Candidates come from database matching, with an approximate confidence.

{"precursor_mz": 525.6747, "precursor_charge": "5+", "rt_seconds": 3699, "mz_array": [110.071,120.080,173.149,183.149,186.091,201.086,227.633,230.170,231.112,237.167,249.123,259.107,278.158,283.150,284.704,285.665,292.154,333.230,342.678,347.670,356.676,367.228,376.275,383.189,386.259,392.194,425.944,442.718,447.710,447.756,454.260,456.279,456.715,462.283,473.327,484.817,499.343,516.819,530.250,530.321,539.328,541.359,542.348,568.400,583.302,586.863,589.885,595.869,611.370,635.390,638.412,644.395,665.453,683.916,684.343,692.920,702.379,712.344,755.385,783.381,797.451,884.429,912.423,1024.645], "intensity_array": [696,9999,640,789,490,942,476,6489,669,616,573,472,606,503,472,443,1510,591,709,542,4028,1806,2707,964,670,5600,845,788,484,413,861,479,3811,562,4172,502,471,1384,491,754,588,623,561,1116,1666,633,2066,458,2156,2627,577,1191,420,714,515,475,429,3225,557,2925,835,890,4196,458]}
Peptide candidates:
#1 (+229.16)-HSEEAEFTPPLK(+229.16)C(+57.02)S(+79.97)PK(+229.16) (confidence 95%)
#2 (+229.16)-HSEEAEFT(+79.97)PPLK(+229.16)C(+57.02)SPK(+229.16) (confidence 5%)
Localization is not certain.
Modifications: a TMT 6/10/11-plex tag on the N-terminus, a TMT 6/10/11-plex tag on K12, carbamidomethylation on C13, phosphorylation on S14 and a TMT 6/10/11-plex tag on K16; Formula: C105[13C]12H186N24[15N]3O36PS; Calculated monoisotopic mass: 2623.3326 Da; Error: +1.7 ppm; Protein: DNA-directed RNA polymerase I subunit RPA43 (POLR1F, Q3B726); Position in protein: 315-330; Organism: Homo sapiens; Measured neutral mass: 2623.337 Da
Peak identities under the best match: imm(F) (120.080); tag ion (230.170); b5++ (392.194); b6 (912.423); y2 (473.327); b4++ (356.676); b6++ (456.715); b4 (712.344); b5 (783.381); y1 (376.275); y7-H3PO4++ (635.390); b1 (367.228); b3 (583.302); b3++ (292.154); int PLK(+229.16) (568.400); b5-H2O++ (383.189); int EA (201.086); a6 (884.429); b2 (454.260); y5-H3PO4++ (530.321); y8-H3PO4++ (683.916); imm(H) (110.071); int FT-H2O (231.112); y6-H3PO4++ (586.863); y2++ (237.167); int FT (249.123); y3-H3PO4 (542.348); a5 (755.385); b4-H2O++ (347.670); b3-H2O++ (283.150); b7++ (530.250); b6-H2O++ (447.710); b2++ (227.633); y4-H3PO4 (702.379); int PPLK(+229.16) (665.453)

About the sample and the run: Sample organism: Homo sapiens. The study asks how pancreatic cancer cells adapt to pharmacologic inhibition of the amino acid transporter LAT1. MIA PaCa-2 cells were treated with the LAT1 inhibitor JPH203, and a second experiment combined it with the AKT inhibitor MK-2206. Each experiment is one TMT-multiplexed set: the phosphoproteomics set was enriched by IMAC and run as several fractions, and the combination set was run as two runs. Proteins were proteolysed with trypsin. Data acquired on Q Exactive.